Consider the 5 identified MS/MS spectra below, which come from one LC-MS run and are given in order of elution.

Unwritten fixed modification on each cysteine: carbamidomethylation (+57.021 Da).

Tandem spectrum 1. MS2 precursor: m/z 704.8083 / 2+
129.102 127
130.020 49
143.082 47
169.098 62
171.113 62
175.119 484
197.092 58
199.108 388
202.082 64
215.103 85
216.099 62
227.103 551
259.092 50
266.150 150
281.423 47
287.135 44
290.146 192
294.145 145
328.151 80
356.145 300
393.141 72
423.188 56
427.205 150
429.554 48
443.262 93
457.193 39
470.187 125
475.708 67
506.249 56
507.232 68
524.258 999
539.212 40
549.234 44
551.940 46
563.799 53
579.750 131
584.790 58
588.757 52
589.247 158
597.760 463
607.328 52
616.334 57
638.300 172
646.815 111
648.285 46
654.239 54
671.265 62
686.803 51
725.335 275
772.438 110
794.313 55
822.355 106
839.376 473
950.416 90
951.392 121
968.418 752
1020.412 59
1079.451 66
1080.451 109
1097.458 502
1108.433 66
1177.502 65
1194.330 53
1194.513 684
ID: [+42.0106]-ATPEENSNPHDR (99%)
Mods: acetylation on the N-terminus; Molecular formula: C56H85N19O24; Monoisotopic mass: 1407.6015 Da; Mass error: +0.4 ppm; Matched intensity: 80%; Cleavages seen: 11 of 11; Measured neutral mass: 1407.602 Da; Order taken from the database: none
Assignments: y1 (175.119) | y2 (290.146) | y3 (427.205) | y4 (524.258) | y5 (638.300) | y6 (725.335) | y7 (839.376) | y8 (968.418) | y9 (1097.458) | y9++ (549.234) | y10 (1194.513) | y10++ (597.760) | y11++ (648.285) | b2 (215.103) | y4-H2O (506.249) | y4-NH3 (507.232) | y7-NH3 (822.355) | y8-H2O (950.416) | y8-NH3 (951.392) | y8-H2O++ (475.708) | y9-H2O (1079.451) | y10-H2O++ (588.757) | y10-NH3++ (589.247) | b2-H2O (197.092) | b3-H2O (294.145) | b4-H2O (423.188) | internal TP-CO (171.113) | internal TP (199.108) | internal NS (202.082) | internal PE (227.103) | internal EE (259.092) | internal TPE (328.151) | internal PEE (356.145) | internal TPEE (457.193) | internal PEEN (470.187) | internal PEENSN (671.265)

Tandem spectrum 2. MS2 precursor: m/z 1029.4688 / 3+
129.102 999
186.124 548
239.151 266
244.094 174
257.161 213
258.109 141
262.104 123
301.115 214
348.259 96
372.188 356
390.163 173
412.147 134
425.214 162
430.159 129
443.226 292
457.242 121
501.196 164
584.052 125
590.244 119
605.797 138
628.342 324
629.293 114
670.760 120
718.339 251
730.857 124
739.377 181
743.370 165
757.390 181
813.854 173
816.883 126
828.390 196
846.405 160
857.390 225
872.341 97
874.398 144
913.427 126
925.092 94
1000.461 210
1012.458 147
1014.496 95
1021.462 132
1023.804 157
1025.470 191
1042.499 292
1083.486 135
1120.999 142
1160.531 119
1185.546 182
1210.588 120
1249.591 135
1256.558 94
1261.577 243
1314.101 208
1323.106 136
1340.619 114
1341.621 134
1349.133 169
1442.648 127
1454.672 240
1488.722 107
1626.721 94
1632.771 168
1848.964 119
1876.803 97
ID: GKADAGKEGNNPAEN[+0.9840]GDAKTDQAQKAEGAGDA (99%)
Mods: deamidation on N15; Molecular formula: C122H196N40O54; Monoisotopic mass: 3085.3821 Da; Mass error: +0.8 ppm; Matched intensity: 69%; Cleavages seen: 19 of 31; Measured neutral mass: 3085.385 Da; Order taken from the database: G1-K2, G6-K7, G9-N11, P12-A13, G16-D17, A18-K19, Q22-A23, A26-E27, G28-A29, G30-A32
Assignments: y3 (262.104) | y5 (390.163) | y7 (590.244) | y8 (718.339) | y9 (846.405) | y12 (1160.531) | y13 (1261.577) | y15++ (730.857) | y17 (1632.771) | y17++ (816.883) | y18++ (874.398) | y19 (1876.803) | b2 (186.124) | b3 (257.161) | b4 (372.188) | b5 (443.226) | b7 (628.342) | b8 (757.390) | b11 (1042.499) | b13 (1210.588) | b13++ (605.797) | b15 (1454.672) | b17 (1626.721) | b17++ (813.854) | b19++ (913.427) | b21++ (1021.462) | b23++ (1120.999) | b27++ (1349.133) | y3-H2O (244.094) | y6-H2O (501.196) | y9-H2O (828.390) | y27-NH3++ (1314.101) | y30-NH3++ (1442.648) | b3-H2O (239.151) | b5-H2O (425.214) | b8-H2O (739.377) | b11-NH3 (1025.470) | b21-H2O++ (1012.458) | b27-NH3++ (1340.619) | a11 (1014.496) | parent-NH3+++ (1023.804) | internal ADA (258.109) | internal EGN (301.115) | internal QKAE (457.242)

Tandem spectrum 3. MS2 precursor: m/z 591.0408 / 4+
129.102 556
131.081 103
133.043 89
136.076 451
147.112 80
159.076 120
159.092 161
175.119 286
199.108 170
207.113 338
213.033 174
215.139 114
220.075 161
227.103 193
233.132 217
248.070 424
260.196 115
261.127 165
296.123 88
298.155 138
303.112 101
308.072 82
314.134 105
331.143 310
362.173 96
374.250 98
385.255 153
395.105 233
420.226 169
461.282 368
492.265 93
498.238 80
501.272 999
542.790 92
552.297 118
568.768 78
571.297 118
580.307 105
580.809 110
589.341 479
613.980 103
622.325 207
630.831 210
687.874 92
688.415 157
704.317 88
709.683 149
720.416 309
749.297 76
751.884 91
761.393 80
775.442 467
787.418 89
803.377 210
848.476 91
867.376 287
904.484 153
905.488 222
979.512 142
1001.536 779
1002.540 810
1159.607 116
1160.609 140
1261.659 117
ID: GGLPERSCMLTGTPESVQSAKR (90%)
Mods: only the fixed ones; Molecular formula: C96H165N31O34S2; Monoisotopic mass: 2360.1577 Da; Mass error: -10.0 ppm; Matched intensity: 44%; Cleavages seen: 10 of 21; Measured neutral mass: 2360.134 Da; Order taken from the database: G1-L10, G12-T13, A20-K21
Assignments: y1 (175.119) | y3 (374.250) | y4 (461.282) | y5 (589.341) | y6 (688.415) | y7 (775.442) | y8 (904.484) | y9 (1001.536) | y9++ (501.272) | y11 (1159.607) | y11++ (580.307) | y12++ (630.831) | y9-H2O++ (492.265) | y10-H2O++ (542.790) | y11-H2O++ (571.297) | internal PES-H2O (296.123) | internal PES (314.134) | imm C(cam) (133.043) | y11++ iso1 (580.809) | y9 iso1 (1002.540) | y11 iso1 (1160.609)

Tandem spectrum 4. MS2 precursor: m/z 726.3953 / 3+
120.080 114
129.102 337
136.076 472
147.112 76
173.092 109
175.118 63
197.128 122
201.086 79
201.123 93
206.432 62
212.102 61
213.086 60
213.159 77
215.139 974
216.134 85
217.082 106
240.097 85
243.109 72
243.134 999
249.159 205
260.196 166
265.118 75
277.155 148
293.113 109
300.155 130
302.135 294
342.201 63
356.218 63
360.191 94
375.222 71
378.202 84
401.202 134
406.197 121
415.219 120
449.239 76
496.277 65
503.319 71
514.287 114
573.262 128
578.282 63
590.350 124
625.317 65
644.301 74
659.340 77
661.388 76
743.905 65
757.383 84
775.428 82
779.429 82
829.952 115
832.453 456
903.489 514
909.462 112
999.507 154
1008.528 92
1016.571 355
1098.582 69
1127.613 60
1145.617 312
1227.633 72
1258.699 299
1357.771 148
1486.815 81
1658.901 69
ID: LEYLTAEVLELAGNASKDLK (99%)
Mods: none; Molecular formula: C97H161N23O33; Monoisotopic mass: 2176.1627 Da; Mass error: +0.6 ppm; Matched intensity: 80%; Cleavages seen: 18 of 19; Measured neutral mass: 2176.164 Da; Order taken from the database: L1-E2
Assignments: y1 (147.112) | y2 (260.196) | y3 (375.222) | y4 (503.319) | y5 (590.350) | y6 (661.388) | y7 (775.428) | y8 (832.453) | y9 (903.489) | y10 (1016.571) | y11 (1145.617) | y12 (1258.699) | y13 (1357.771) | y14 (1486.815) | y14++ (743.905) | y15++ (779.429) | y16 (1658.901) | y16++ (829.952) | b2 (243.134) | b3 (406.197) | y1-H2O (129.102) | y11-H2O (1127.613) | a2 (215.139) | a3 (378.202) | internal TA (173.092) | internal AE (201.086) | internal VL (213.159) | internal SK (216.134) | internal AGN (243.109) | internal YL-CO (249.159) | internal EY-CO (265.118) | internal YL (277.155) | internal EY (293.113) | internal AEV (300.155) | internal TAE (302.135) | internal EVL (342.201) | internal LEL (356.218) | internal TAEV (401.202) | internal LTAE (415.219) | internal YLTA (449.239) | imm Y (136.076)

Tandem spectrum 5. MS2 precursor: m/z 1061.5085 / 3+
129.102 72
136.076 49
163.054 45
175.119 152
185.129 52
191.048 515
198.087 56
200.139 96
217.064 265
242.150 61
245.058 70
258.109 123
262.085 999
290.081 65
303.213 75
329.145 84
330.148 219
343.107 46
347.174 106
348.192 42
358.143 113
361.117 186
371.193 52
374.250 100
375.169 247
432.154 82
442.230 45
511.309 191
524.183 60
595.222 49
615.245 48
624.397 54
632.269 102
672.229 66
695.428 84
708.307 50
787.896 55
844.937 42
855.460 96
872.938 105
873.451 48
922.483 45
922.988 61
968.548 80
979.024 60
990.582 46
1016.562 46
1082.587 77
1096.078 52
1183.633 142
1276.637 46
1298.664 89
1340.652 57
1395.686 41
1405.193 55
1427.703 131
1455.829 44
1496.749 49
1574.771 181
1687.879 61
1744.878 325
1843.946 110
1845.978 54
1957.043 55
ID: [+43.0058]-M[+15.9949]ALQEACEAYLVGLFEDTNLCAIHAKR (99%)
Mods: carbamylation on the N-terminus and oxidation on M1; Molecular formula: C136H216N38O44S3; Monoisotopic mass: 3181.4995 Da; Mass error: +1.3 ppm; Matched intensity: 80%; Cleavages seen: 22 of 26; Measured neutral mass: 3181.504 Da; Order taken from the database: A6-E8, A9-Y10, G13-L14
Assignments: y1 (175.119) | y2 (303.213) | y3 (374.250) | y4 (511.309) | y5 (624.397) | y6 (695.428) | y7 (855.460) | y8 (968.548) | y9 (1082.587) | y10 (1183.633) | y11 (1298.664) | y12 (1427.703) | y13 (1574.771) | y13++ (787.896) | y15 (1744.878) | y15++ (872.938) | y16 (1843.946) | y16++ (922.483) | y17 (1957.043) | y17++ (979.024) | y19++ (1096.078) | y23++ (1340.652) | y26++ (1496.749) | b1 (191.048) | b2 (262.085) | b3 (375.169) | b5 (632.269) | b2-CH4SO (198.087) | b5-NH3 (615.245) | a1 (163.054) | a3 (347.174) | internal AL (185.129) | internal AK (200.139) | internal LQ (242.150) | internal QE (258.109) | internal CE (290.081) | internal QEA (329.145) | internal EAC-H2O (343.107) | internal AYL (348.192) | internal EAC (361.117) | internal LQE (371.193) | internal ACEA (432.154) | internal ALQE (442.230) | internal CEAY (524.183) | imm Y (136.076) | y16++ iso1 (922.988)

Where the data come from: Organism(s): Homo sapiens. Conditions of this sample: clinical group: histologically normal; time: fetal; material: ovary; extract: basic reversed-phase peptide fractionation; method: basic reversed-phase fractionation, LTQ Orbitrap Elite; fraction: 01. Peptide fragmentation: HCD.